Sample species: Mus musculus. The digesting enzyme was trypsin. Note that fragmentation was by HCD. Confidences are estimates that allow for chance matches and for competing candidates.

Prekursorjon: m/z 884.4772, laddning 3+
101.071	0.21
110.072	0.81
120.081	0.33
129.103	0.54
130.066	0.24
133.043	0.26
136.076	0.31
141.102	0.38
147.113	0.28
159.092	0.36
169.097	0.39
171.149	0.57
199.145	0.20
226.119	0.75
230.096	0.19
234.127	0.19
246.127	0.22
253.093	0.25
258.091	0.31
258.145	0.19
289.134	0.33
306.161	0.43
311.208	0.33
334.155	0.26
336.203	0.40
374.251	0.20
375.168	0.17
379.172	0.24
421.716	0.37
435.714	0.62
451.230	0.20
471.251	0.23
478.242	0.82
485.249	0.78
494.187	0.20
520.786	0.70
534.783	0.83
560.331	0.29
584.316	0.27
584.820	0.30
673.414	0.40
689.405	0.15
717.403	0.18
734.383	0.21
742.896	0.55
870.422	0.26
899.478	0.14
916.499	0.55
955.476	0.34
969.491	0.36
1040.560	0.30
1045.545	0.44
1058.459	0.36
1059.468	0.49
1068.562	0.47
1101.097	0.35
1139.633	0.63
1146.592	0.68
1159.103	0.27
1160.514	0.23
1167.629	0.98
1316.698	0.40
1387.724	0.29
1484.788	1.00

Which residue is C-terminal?
Lysine (K)

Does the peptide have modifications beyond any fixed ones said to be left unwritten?
No, none to report.

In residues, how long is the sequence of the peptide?
Residues: 23.

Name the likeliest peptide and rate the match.
VVHDYRQGIVPAGLTENELWRAK - near certain

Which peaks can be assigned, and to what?
101.071 Imm-Q; 110.072 Imm-H; 129.103 y1-H2O; 136.076 Imm-Y; 141.102 int. PA-CO; 147.113 y1; 159.092 Imm-W; 169.097 int. PA; 171.149 a2; 199.145 b2; 226.119 b4 2+; 253.093 int. HD; 336.203 b3; 374.251 y3; 451.230 b4; 478.242 b8 2+; 534.783 b9 2+; 560.331 y4; 584.316 b10 2+; 584.820 b10 2+ iso1; 673.414 y5; 734.383 y13-NH3 2+; 742.896 y13 2+; 899.478 y7-NH3; 916.499 y7; 955.476 b8; 1040.560 a9; 1045.545 y8; 1068.562 b9; 1101.097 y19 2+; 1139.633 a10; 1146.592 y9; 1167.629 b10; 1316.698 y11; 1387.724 y12; 1484.788 y13

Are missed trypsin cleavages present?
The enzyme failed to cut after R6 and R21, giving a count of 2.

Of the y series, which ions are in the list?
y1, y3, y4, y5, y7, y8, y9, y11, y12, y13 and y19.

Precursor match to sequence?
Theoretical m/z = 884.4733, thus error = +4.4 ppm.

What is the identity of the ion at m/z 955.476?
The peak at m/z 955.476 is the ion b8, which here means the first 8 residues (VVHDYRQG), charge 1+.